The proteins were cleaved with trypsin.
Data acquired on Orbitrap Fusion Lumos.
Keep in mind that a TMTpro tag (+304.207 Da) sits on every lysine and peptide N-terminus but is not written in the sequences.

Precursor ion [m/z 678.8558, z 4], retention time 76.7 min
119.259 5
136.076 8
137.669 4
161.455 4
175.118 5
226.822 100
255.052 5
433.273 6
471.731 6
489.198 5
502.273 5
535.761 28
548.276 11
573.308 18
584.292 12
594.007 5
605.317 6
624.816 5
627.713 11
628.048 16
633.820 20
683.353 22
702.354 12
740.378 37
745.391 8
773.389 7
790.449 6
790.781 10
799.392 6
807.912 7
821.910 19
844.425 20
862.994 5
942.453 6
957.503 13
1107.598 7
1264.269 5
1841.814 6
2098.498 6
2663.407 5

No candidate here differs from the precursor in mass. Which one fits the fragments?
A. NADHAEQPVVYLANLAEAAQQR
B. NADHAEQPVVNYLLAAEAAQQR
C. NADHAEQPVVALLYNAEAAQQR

B, that is, NADHAEQPVVNYLLAAEAAQQR.

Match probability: 99%
Assigned peaks: 175.118 -> y1, 502.273 -> y4, 573.308 -> y5, 702.354 -> y6, 773.389 -> y7, 844.425 -> y8, 957.503 -> y9, 605.317 -> b3, 942.453 -> b6, 471.731 -> b6++, 535.761 -> b7++, 584.292 -> b8++, 633.820 -> b9++, 683.353 -> b10++, 740.378 -> b11++, 821.910 -> b12++, 624.816 -> b9-H2O++, 136.076 -> Imm-Y